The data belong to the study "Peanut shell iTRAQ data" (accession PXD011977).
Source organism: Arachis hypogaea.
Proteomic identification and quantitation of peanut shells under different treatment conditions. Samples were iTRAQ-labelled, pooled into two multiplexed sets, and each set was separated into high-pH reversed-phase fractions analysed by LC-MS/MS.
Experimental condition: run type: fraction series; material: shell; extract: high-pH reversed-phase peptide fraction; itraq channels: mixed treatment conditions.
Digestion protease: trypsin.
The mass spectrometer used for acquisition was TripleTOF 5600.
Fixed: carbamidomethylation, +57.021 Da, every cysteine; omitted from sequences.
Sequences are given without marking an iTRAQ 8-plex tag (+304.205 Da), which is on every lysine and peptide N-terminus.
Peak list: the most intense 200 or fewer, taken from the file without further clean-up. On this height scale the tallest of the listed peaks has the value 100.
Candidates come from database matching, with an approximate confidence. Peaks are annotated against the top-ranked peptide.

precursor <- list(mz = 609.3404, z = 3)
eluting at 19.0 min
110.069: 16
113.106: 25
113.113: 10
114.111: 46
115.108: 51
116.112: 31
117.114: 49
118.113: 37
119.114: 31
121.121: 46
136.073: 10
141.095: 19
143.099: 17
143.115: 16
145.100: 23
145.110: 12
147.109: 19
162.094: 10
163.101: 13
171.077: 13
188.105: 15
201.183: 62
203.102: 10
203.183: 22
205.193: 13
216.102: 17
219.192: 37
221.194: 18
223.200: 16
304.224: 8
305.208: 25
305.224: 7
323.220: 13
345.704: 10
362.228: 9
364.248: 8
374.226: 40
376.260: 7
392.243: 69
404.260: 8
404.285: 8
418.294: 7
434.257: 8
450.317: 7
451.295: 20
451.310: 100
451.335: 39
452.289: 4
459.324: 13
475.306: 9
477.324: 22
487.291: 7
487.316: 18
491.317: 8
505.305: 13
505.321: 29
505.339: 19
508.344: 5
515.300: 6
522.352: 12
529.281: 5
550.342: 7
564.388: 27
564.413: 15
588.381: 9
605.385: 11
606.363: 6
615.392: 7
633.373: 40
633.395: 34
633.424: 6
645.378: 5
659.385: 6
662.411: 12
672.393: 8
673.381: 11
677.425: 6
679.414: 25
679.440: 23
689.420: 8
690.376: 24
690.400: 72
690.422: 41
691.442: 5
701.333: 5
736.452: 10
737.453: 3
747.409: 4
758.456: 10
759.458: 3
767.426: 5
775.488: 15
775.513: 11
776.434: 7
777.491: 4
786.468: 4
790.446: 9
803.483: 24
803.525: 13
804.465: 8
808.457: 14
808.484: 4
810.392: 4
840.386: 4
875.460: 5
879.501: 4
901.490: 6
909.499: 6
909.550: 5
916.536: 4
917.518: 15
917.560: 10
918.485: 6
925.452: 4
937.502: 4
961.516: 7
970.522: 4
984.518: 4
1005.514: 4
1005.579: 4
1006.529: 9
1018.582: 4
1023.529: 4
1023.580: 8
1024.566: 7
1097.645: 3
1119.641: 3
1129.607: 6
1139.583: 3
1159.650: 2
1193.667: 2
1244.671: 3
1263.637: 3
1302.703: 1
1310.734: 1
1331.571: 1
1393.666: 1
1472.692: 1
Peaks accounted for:
reporter ion 113.106
reporter ion 113.113
reporter ion 114.111
reporter ion 115.108
reporter ion 116.112
reporter ion 117.114
reporter ion 118.113
reporter ion 119.114
reporter ion 121.121
cleaved tag 305.208
a1 364.248
b1 392.243
y1 451.310
a2 477.324
b2-H2O 487.316
b2 505.321
y2 564.413
a3 605.385
b3-H2O 615.392
b3 633.395
y3-NH3 662.411
b4-H2O 672.393
b4-NH3 673.381
y3 679.440
b4 690.400
a5 775.488
b5-NH3 786.468
y4-H2O 790.446
b5 803.483
y4 808.457
y5 909.499
b6 917.518
y6-H2O 1005.514
y6-NH3 1006.529
b7 1018.582
y6 1023.580
y6 iso1 1024.566
y7-NH3 1119.641
b8-H2O 1129.607
y8 1193.667
b9-H2O 1244.671
Candidates, best first:
#1 SLQGINTEDLK (firm)
Elemental formula: C65[13C]14H136N20[15N]2O26 | Theoretical neutral mass: 1825.0407 Da | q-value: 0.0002 | Order not shown by the fragments: none